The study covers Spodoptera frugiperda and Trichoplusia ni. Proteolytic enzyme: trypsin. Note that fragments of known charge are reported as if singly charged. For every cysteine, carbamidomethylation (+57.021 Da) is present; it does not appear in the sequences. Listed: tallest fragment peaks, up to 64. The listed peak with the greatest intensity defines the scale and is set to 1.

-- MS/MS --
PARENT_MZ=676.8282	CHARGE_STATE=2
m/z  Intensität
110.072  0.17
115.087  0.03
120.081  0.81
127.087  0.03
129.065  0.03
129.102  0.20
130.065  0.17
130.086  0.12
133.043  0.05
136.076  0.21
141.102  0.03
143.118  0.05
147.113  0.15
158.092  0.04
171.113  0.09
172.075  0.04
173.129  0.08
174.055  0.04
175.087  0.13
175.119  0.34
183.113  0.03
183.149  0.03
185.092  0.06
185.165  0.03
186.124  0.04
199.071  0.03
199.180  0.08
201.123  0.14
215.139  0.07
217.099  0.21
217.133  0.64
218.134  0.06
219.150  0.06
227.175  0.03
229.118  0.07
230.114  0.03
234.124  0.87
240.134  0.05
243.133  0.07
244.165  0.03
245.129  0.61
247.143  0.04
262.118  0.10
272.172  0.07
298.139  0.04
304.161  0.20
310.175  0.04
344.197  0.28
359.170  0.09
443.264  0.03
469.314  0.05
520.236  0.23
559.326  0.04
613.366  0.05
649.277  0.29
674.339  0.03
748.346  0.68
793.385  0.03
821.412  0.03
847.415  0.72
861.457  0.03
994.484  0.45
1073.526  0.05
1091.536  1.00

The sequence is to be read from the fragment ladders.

The precursor ion (m/z 676.8282, charge 2+) has a neutral mass of 1351.642 Da.

Series: y; read from: C-terminus; start: water plus a proton (19.018):
y1 175.119: +156.101 = R
y2 304.161: +129.042 = E
y4 520.236: +216.075 = a gap (could be D + T, or E + S, in either order)
y5 649.277: +129.041 = E
y6 748.346: +99.069 = V
y7 847.415: +99.069 = V
y8 994.484: +147.069 = F
y9 1091.536: +97.052 = P
From the final y ion to the whole peptide (MH+): 261.11 = a gap (could be F + N, in either order)

b ladder as read from the N-terminus, with a proton (1.007) as the base:
b2 262.118: +261.111 = a gap (could be F + N, in either order)
b3 359.170: +97.052 = P

Combined: <261.111>PFVVE<216.075>ER. These steps give only the mass of each gap.

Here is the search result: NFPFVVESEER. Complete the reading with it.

261.111 Da is NF, whose residues add up to 261.111.
216.075 Da is SE, whose residues add up to 216.075.
Its calculated mass is 1351.641 Da, and the precursor gives 1351.642.

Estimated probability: 99%
Marked peaks: 175.12 [y1] | 304.16 [y2] | 520.24 [y4] | 649.28 [y5] | 748.35 [y6] | 847.42 [y7] | 994.48 [y8] | 1091.54 [y9] | 262.12 [b2] | 359.17 [b3] | 158.09 [y1-NH3] | 1073.53 [y9-H2O] | 234.12 [a2] | 201.12 [int(VE-CO)] | 217.13 [int(FP-CO)] | 219.15 [int(FV-CO)] | 229.12 [int(VE)] | 245.13 [int(FP)] | 247.14 [int(FV)] | 344.20 [int(PFV)] | 443.26 [int(PFVV)] | 120.08 [Imm-F] | 218.13 [int(FP-CO) iso1]